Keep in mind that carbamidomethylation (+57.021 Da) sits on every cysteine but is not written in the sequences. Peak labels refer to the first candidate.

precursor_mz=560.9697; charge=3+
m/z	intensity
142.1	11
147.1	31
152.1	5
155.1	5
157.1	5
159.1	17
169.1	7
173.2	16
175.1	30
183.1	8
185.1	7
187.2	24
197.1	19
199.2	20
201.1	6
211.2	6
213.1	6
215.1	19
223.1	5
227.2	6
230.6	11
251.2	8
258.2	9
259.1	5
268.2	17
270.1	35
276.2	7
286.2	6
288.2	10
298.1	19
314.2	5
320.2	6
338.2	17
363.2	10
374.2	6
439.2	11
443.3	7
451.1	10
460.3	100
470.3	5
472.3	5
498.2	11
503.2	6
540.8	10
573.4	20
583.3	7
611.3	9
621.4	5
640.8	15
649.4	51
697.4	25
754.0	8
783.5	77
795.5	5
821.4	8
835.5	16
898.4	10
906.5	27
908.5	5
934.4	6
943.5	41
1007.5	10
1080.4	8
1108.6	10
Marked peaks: 276.2 (y2), 363.2 (y3), 460.3 (y4), 230.6 (y4++), 573.4 (y5), 783.5 (y7), 943.5 (y8), 472.3 (y8++), 540.8 (y9++), 640.8 (y11++), 697.4 (y12++), 288.2 (b3), 898.4 (b8), 498.2 (b9++), 1108.6 (b10), 611.3 (b11++), 258.2 (y2-H2O), 443.3 (y4-NH3), 270.1 (b3-H2O), 470.3 (b5-H2O), 583.3 (b6-H2O), 147.1 (a2), 175.1 (y1 or b2)
Interpretation: SSIISLHCPLLPSTR
Match probability: 0.99
Modified residues: only the fixed ones
Calculated monoisotopic mass: 1679.9029 Da
Precursor mass error: -9.3 ppm
Matched intensity: 52%
Backbone bonds with an ion: 10 of 14
Protein's organism: Prymnesium parvum
Neutral mass: 1679.887 Da
Stretches of unproven order: S1-I3, S5-L6, T14-R15

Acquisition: The sample material stems from Prymnesium parvum. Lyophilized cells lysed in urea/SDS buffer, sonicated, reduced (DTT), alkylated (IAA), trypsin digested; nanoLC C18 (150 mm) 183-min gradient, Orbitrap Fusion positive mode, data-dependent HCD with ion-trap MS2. Sample conditions: strain: 12B1; material: lyophilized cell pellet; extract: tryptic peptides (urea/SDS lysate). Cleaved with trypsin. These are HCD spectra acquired on Orbitrap Fusion. Fragment tolerance: 0.5 m/z.